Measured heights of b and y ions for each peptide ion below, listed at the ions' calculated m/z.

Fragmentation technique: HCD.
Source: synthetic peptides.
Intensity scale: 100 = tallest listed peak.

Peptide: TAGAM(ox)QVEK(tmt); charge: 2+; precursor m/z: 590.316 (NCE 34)
173.0921 10 b2
230.1135 23 b3
301.1506 12 b4
376.2757 43 y1
440.2440 6 y5^2
448.1860 3 b5
505.3183 100 y2
576.2446 2 b6
604.3867 61 y3
732.4453 41 y4
879.4807 7 y5
1007.5393 3 y7

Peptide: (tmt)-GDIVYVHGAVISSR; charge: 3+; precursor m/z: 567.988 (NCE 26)
413.7301 100 y8^2
507.2845 50 b7^2
614.3711 50 b4
689.3940 100 y7
777.4344 50 b5
876.5028 50 b6

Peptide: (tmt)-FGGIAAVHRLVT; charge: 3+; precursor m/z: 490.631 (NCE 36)
110.0706 7 imm(H)
120.0655 5 y1
313.1927 14 y5^2
362.7269 5 y6^2
377.2386 3 b1
398.2454 2 y7^2
433.7640 3 y8^2
434.2601 5 b2
488.3191 10 y4
490.3060 100 y9^2
491.2816 49 b3
569.8378 15 b9^2
604.3656 46 b4
625.3780 38 y5
626.3798 17 b10^2
675.4027 34 b5
675.9140 2 b11^2
724.4464 16 y6
746.4398 22 b6
795.4835 15 y7
845.5082 4 b7
866.5207 8 y8

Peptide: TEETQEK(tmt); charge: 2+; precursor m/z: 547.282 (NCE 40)
231.0975 95 b2
360.1401 15 b3
376.2757 100 y1
505.3183 100 y2
633.3769 48 y3
734.4246 49 y4
863.4672 27 y5
992.5098 1 y6

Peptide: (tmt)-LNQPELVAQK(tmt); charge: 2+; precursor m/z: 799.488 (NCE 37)
343.2543 65 b1
376.2757 59 y1
457.2972 91 b2
504.3343 47 y2
575.3714 95 y3
585.3558 100 b3
674.4398 40 y4
682.4086 5 b4
787.5239 29 y5
811.4511 56 b5
916.5665 9 y6
924.5352 53 b6
1013.6193 96 y7
1023.6036 41 b7
1094.6407 19 b8
1141.6779 6 y8
1222.6993 11 b9
1255.7208 16 y9

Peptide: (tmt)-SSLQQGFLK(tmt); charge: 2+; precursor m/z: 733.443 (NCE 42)
317.2022 65 b1
376.2757 92 y1
404.2343 100 b2
517.3184 54 b3
636.4282 14 y3
645.3769 51 b4
693.4497 33 y4
773.4355 22 b5
821.5082 13 y5
830.4570 25 b6
977.5254 15 b7
1062.6509 5 y7
1090.6094 5 b8
1149.6830 4 y8